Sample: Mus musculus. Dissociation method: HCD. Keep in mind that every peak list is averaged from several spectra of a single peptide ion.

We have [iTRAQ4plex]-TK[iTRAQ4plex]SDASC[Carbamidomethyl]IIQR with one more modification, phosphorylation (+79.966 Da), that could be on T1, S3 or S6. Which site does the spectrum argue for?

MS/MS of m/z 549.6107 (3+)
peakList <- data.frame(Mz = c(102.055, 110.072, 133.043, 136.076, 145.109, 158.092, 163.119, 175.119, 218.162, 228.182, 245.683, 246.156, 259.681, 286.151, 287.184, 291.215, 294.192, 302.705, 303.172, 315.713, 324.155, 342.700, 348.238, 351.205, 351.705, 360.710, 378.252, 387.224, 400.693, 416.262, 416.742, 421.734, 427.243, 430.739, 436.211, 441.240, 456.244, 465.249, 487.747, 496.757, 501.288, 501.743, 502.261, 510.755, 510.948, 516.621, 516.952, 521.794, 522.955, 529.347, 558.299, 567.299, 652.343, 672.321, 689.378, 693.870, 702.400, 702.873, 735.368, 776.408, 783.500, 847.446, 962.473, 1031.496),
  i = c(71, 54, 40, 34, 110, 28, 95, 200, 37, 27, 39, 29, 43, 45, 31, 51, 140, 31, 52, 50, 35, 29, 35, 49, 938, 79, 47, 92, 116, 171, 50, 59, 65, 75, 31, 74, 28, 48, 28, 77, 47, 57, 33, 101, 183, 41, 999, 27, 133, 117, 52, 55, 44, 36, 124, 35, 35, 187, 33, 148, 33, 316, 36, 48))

Modification site S3, peptide [iTRAQ4plex]-TK[iTRAQ4plex]S[Phospho]DASC[Carbamidomethyl]IIQR. Modification at S3 explains b1 at 246.156 and b2(2+) at 259.681; modification at T1 does not. Modification at S3 explains b4(2+) at 400.693, y6 at 776.408 and y7 at 847.446; modification at S6 does not.

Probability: 0.99
Identified fragments:
ion	m/z
imm(C(cam))	133.043
intact tag	145.109
y1-17	158.092
y1	175.119
a1	218.162
b1	246.156
b2(2+)	259.681
y2-17	286.151
b3-98(2+)	294.192
b4-98(2+)	351.705
b5-98(2+)	387.224
b4(2+)	400.693
y3	416.262
b6-98(2+)	430.739
b5(2+)	436.211
b7-98(2+)	510.755
prec-98(3+)	516.952
y4	529.347
b8-98(2+)	567.299
y10-98(2+)	652.343
y5	689.378
b4-98	702.400
y6	776.408
y7	847.446
y8	962.473
y9-98	1031.496